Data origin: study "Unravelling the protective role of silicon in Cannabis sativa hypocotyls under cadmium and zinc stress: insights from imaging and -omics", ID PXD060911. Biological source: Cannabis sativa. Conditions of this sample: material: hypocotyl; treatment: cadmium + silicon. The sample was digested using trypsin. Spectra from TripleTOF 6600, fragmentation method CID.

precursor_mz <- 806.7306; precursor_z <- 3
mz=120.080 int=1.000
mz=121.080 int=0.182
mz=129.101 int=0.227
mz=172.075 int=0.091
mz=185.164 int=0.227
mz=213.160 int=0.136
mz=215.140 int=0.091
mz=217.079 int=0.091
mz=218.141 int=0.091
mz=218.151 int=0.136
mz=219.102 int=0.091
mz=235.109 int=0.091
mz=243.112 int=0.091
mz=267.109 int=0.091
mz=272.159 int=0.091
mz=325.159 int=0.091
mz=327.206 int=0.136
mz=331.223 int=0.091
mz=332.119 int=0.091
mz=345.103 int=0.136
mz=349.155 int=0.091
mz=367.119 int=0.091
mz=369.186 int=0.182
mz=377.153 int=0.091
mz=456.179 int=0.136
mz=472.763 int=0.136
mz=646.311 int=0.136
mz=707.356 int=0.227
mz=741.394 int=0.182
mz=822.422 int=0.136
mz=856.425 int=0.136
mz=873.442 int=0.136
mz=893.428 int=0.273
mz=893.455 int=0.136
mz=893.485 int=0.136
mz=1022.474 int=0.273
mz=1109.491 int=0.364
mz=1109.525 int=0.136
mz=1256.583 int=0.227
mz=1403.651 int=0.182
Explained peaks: 218.15 is y2 +AK | 893.43 is y8 | 1022.47 is y9 +E | 1109.53 is y10 +S | 1256.58 is y11 +F | 1403.65 is y12 +F | 213.16 is b2 +VL | 327.21 is b4 +GG | 646.31 is b7 +TSM | 873.44 is b9 +IN | 129.10 is y1-18 | 741.39 is b8-18 | 856.43 is b9-17 | 185.16 is a2 | 235.11 is int(FS) | 345.10 is int(DND) | 120.08 is imm F
Top hit: VLGGTSMINAAFFSEADNDFLAK [0.90]
Mods: none | Calculated mass: 2417.1573 Da | Intensity explained: 56% | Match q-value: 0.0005 | Organism: Cannabis sativa